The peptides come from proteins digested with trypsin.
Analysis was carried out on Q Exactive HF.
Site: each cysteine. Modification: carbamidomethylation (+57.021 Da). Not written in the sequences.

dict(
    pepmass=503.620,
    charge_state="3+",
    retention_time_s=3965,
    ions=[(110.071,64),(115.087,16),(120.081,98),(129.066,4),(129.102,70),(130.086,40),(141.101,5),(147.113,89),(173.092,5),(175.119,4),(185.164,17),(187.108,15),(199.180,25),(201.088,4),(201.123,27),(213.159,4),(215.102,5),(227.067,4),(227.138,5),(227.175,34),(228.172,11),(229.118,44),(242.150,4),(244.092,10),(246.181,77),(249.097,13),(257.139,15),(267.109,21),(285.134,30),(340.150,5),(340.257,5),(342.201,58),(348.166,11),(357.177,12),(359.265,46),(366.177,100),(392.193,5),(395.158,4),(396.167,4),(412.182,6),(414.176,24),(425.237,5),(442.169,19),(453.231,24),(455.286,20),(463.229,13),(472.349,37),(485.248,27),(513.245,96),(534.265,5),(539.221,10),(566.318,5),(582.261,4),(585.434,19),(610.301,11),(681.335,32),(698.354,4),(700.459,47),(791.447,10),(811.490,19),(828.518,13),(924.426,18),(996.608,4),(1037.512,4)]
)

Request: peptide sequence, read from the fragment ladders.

Precursor: m/z 503.620; charge: 3+; neutral mass: 1507.838 Da.

The y-ion series, read from the C-terminus, with a start of 19.018 (water plus a proton):
y1 147.113: +128.095 = K
y2 246.181: +99.068 = V
y3 359.265: +113.084 = L/I
y4 472.349: +113.084 = L/I
y5 585.434: +113.085 = L/I
y6 700.459: +115.025 = D
y7 828.518: +128.059 = Q
y9 996.608: +168.090 = a gap that may be A + P (this step gives no order)
From the last y ion up to MH+: 512.24 = a gap of unknown composition

With a proton (1.007) as the starting point, the b ladder from the N-terminus reads:
b2 229.118: +228.111 = a gap that may be D + L/I, or E + V, or M + P (this step gives no order)
b3 366.177: +137.059 = H
b4 513.245: +147.068 = F
b5 610.301: +97.056 = P
b6 681.335: +71.034 = A
b8 924.426: +243.091 = a gap that may be D + Q, or E + N, or G + W (this step gives no order)
b9 1037.512: +113.086 = L/I

Combined: <gap 228.111>HFPAQDLLLVK. These steps give only the mass of each gap. Each L may be isoleucine.

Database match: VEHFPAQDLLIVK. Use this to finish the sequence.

The gap of 228.111 is VE, calculated 228.111.
The whole peptide comes to 1507.840 Da, against 1507.838 measured.

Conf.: 99%
Peak annotations: 147.11 (y1), 246.18 (y2), 359.27 (y3), 472.35 (y4), 585.43 (y5), 700.46 (y6), 828.52 (y7), 996.61 (y9), 229.12 (b2), 366.18 (b3), 513.25 (b4), 610.30 (b5), 681.34 (b6), 924.43 (b8), 1037.51 (b9), 129.10 (y1-H2O), 130.09 (y1-NH3), 228.17 (y2-H2O), 811.49 (y7-NH3), 348.17 (b3-H2O), 201.12 (a2), 485.25 (a4), 185.16 (internal IV-CO), 199.18 (internal LL-CO), 213.16 (internal IV), 227.18 (internal LL), 244.09 (internal QD), 249.10 (internal EH-H2O), 257.14 (internal HF-CO), 267.11 (internal EH), 285.13 (internal HF), 340.26 (internal LLI), 342.20 (internal DLL), 357.18 (internal QDL), 396.17 (internal EHF-H2O), 412.18 (internal PAQD), 414.18 (internal EHF), 455.29 (internal DLLI), 110.07 (imm H), 120.08 (imm F)